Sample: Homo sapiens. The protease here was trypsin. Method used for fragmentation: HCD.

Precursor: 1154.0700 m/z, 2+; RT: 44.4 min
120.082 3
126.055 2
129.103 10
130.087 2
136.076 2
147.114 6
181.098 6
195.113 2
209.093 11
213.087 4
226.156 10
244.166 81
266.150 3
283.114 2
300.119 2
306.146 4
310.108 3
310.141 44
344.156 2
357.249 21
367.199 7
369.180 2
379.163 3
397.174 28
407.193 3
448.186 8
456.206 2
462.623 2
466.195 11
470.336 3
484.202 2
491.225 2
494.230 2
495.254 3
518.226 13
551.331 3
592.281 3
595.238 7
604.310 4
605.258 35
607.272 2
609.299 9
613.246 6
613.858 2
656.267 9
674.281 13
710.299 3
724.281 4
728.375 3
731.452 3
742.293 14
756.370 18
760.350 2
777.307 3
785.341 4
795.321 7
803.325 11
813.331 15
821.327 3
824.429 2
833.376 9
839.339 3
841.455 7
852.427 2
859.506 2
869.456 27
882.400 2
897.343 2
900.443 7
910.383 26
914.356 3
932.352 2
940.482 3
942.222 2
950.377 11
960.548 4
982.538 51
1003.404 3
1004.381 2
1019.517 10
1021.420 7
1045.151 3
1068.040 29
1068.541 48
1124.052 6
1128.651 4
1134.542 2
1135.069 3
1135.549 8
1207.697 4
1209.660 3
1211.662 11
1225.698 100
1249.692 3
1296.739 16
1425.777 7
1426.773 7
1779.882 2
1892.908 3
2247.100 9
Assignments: immonium F 120.082, y1-H2O 129.103, y1-NH3 130.087, y1 147.114, y2-H2O 226.156, y2 244.166, int APP 266.150, int PDS 300.119, int PPD 310.141, int TQN 344.156, y3 357.249, int PPAT 367.199, int PPDS 397.174, int PPPD 407.193, y4 470.336, int PPDSS 484.202, int TQNF 491.225, int PPPDS 494.230, int PPATQN 609.299, int PPDSSE 613.246, y6 731.452, y7 859.506, y8 960.548, y19^2 1019.517, y20^2 1068.040, y20^2 M+1 1068.541, y10 1128.651, y11-H2O 1207.697, y11 1225.698, y12 1296.739, y13 1425.777, y13 M+1 1426.773
Ranking:
1) [Carbamyl]-QPPPDSSEEAPPATQNFIIPK with an M+1 precursor (85%)
2) anything else (15%)
Modifications: carbamylation on the N-terminus; Explained intensity: 51%; Source protein: Serine/threonine-protein phosphatase 2A activator (PTPA, Q15257); Protein positions: 7-27; Taxon: Homo sapiens